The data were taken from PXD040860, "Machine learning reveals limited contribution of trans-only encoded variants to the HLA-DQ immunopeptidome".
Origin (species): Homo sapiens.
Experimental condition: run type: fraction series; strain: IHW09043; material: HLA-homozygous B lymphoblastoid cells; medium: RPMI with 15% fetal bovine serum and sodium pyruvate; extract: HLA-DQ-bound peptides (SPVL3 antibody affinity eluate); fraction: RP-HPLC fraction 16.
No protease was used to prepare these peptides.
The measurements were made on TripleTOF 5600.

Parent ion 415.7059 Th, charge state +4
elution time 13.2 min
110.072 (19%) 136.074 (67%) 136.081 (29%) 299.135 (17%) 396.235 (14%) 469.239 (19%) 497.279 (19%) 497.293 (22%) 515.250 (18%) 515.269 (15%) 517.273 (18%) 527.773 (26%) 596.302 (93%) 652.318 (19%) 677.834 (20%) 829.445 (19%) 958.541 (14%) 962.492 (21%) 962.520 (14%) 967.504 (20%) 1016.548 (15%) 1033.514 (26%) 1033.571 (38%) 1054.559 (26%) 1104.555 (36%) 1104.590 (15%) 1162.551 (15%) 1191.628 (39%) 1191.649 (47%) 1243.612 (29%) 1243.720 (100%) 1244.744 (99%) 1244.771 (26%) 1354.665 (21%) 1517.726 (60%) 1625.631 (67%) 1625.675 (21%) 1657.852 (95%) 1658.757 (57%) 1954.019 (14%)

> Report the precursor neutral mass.
Subtract 1.00728 from the m/z and multiply the result by 4: 1658.794 Da.

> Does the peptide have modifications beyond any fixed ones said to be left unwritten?
No.

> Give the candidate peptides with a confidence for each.
AAYYSAAGPRPGADRH (confidence 99%)

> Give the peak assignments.
mz,ion
652.32,y6
962.49,y9
1033.51,y10
517.27,y10^2
1104.56,y11
596.30,y12^2
1354.67,y13
677.83,y13^2
1517.73,y14
1162.55,b12
110.07,H immonium
136.07,Y immonium

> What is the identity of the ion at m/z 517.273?
The peak at m/z 517.273 comes from y10^2, that is, the last 10 residues (AGPRPGADRH), charge 2+.